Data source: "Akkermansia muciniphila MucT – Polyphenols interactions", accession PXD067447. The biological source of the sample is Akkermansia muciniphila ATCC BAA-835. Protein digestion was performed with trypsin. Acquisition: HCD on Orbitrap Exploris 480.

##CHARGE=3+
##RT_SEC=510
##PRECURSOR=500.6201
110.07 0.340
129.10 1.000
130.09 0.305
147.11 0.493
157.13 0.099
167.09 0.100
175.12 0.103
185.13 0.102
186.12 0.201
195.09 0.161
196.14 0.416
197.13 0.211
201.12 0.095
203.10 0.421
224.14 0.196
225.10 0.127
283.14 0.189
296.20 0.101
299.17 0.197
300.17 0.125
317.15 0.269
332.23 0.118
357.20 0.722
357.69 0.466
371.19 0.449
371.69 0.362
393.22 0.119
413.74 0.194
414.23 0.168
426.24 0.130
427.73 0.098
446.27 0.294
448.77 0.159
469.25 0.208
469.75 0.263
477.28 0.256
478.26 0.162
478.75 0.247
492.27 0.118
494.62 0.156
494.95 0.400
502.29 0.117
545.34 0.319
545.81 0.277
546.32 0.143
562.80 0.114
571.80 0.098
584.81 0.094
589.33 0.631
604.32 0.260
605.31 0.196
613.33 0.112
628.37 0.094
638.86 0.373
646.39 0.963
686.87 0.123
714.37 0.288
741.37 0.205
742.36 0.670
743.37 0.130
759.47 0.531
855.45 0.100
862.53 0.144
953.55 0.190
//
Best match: no reliable match
Neutral mass: 1498.838 Da